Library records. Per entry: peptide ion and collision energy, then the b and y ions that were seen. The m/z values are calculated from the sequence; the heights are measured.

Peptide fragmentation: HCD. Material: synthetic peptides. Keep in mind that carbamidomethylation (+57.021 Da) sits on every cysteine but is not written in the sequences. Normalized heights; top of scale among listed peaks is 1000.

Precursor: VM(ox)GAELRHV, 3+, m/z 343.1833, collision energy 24
'118.086','90' = y1
'247.111','50' = b2
'255.145','70' = y2
'262.669','260' = y4++
'327.190','80' = y5++
'362.709','130' = y6++
'375.170','30' = b4
'387.202','20' = b7++
'391.219','930' = y7++
'411.246','150' = y3
'455.732','120' = b8++
'464.737','1000' = y8++
'504.212','20' = b5
'524.330','220' = y4
'653.373','280' = y5
'724.410','90' = y6
'773.397','20' = b7
'781.432','120' = y7

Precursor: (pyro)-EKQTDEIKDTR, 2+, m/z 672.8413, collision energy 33
'175.119','100' = y1
'240.134','150' = b2
'276.167','1000' = y2
'368.193','90' = b3
'391.194','140' = y3
'469.241','40' = b4
'489.249','40' = y8++
'519.289','140' = y4
'535.262','30' = b9++
'553.278','70' = y9++
'584.267','90' = b5
'632.373','140' = y5
'713.310','60' = b6
'761.415','190' = y6
'876.442','190' = y7
'977.490','240' = y8
'1069.516','220' = b9
'1105.548','70' = y9

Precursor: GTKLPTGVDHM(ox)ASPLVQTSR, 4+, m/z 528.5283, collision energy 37
'159.076','40' = b2
'175.119','180' = y1
'246.132','30' = y4++
'262.151','140' = y2
'287.171','120' = b3
'295.666','20' = y5++
'299.682','20' = b6++
'363.199','430' = y3
'400.255','450' = b4
'400.735','20' = y7++
'437.884','20' = b13+++
'470.234','30' = b14+++
'491.257','1000' = y4
'497.308','30' = b5
'503.769','20' = b10++
'577.287','80' = b11++
'590.326','550' = y5
'598.356','10' = b6
'612.806','90' = b12++
'655.377','40' = b7
'656.322','230' = b13++
'703.410','70' = y6
'704.848','30' = b14++
'761.390','60' = b15++
'800.462','60' = y7
'869.473','10' = b9
'1006.532','10' = b10

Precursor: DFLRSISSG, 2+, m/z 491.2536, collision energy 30
'163.071','1000' = y2
'250.103','240' = y3
'263.103','340' = b2
'310.164','30' = b5++
'376.187','20' = b3
'410.222','50' = b7++
'532.288','160' = b4
'606.321','350' = y6
'619.320','330' = b5
'719.405','820' = y7
'732.404','750' = b6
'819.436','890' = b7
'906.468','50' = b8

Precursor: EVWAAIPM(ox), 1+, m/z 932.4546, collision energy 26
'166.053','20' = y1
'263.106','600' = y2
'376.190','80' = y3
'415.198','50' = b3
'486.235','180' = b4
'557.272','1000' = b5
'670.356','480' = b6

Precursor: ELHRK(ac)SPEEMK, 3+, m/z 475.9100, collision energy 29
'147.113','490' = y1
'243.134','20' = b2
'278.153','610' = y2
'317.149','110' = y5++
'353.703','30' = b5++
'380.193','90' = b3
'397.219','140' = b6++
'407.196','90' = y3
'445.746','40' = b7++
'510.267','290' = b8++
'523.769','370' = y8++
'536.238','30' = y4
'574.788','440' = b9++
'592.298','1000' = y9++
'633.291','550' = y5
'640.309','80' = b10++
'648.840','70' = y10++
'720.323','70' = y6
'793.432','110' = b6
'890.429','40' = y7
'1019.527','20' = b8
'1148.569','30' = b9

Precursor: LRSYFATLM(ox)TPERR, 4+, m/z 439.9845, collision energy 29
'166.114','20' = y2++
'175.119','120' = y1
'270.192','40' = b2
'279.161','30' = y4++
'306.832','30' = y7+++
'329.685','50' = y5++
'331.220','120' = y2
'334.182','20' = b5++
'340.515','40' = y8+++
'357.224','100' = b3
'369.700','10' = b6++
'403.203','260' = y6++
'420.224','20' = b7++
'459.745','410' = y7++
'510.269','1000' = y8++
'520.288','800' = b4
'528.273','20' = b13+++
'545.787','760' = y9++
'548.616','10' = y13+++
'557.315','40' = y4
'619.322','70' = y10++
'658.363','10' = y5
'667.356','350' = b5
'738.393','100' = b6
'839.441','20' = b7